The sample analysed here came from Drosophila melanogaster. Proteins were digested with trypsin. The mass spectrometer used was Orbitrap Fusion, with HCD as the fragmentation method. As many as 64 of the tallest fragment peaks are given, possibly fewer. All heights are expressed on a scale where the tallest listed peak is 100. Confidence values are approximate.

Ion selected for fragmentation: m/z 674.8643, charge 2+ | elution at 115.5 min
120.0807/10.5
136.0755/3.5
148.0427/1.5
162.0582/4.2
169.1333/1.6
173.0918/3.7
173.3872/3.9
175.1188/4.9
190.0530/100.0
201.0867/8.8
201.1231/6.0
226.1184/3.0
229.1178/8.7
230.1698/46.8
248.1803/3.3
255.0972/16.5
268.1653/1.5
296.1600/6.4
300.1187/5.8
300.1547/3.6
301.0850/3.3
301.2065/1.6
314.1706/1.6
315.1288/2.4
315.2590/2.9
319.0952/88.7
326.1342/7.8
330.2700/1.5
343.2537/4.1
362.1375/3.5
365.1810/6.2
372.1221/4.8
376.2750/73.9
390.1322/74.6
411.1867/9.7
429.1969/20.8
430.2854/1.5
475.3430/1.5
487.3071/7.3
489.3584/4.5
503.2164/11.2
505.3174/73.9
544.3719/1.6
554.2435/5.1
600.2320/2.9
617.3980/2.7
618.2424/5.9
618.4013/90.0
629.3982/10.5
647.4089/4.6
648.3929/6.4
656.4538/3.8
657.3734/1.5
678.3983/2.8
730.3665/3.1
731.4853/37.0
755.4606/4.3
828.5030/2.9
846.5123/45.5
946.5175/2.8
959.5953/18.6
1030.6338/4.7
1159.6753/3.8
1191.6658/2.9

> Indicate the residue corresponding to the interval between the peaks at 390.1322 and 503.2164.
That is a gap of 113.0842, so it matches leucine or isoleucine (L/I) (residue mass 113.0841).

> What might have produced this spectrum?
  (ac)-M(ox)EALDILEK(tmt)	confident, 99%

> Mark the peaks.
b1 190.0530, y3 618.4013, b2 319.0952, b3 390.1322, y1 376.2750, y2 505.3174, intact tag 230.1698, y5 846.5123, y4 731.4853, EALD internal 429.1969, y6 959.5953, b2-64 255.0972, b4 503.2164, EA internal 201.0867, LD internal 229.1178, b3-64 326.1342, y2-18 487.3071, EAL-18 internal 296.1600, LD-28 internal 201.1231, b5 618.2424, b5-64 554.2435, b3-18 372.1221, y7 1030.6338, a1 162.0582, y8 1159.6753, EA-28 internal 173.0918, ALD internal 300.1547, a3 362.1375, b2-18 301.0850, b5-18 600.2320, y5-18 828.5030, EAL internal 314.1706

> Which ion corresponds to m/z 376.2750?
That's y1 at m/z 376.2750, in other words the last residue (K), charge 1+.

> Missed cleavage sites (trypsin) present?
Missed sites: 0.

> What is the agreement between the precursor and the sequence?
From the calculated m/z, 674.8652, an error of -1.3 ppm follows.

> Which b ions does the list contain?
b1, b2, b3, b4 and b5.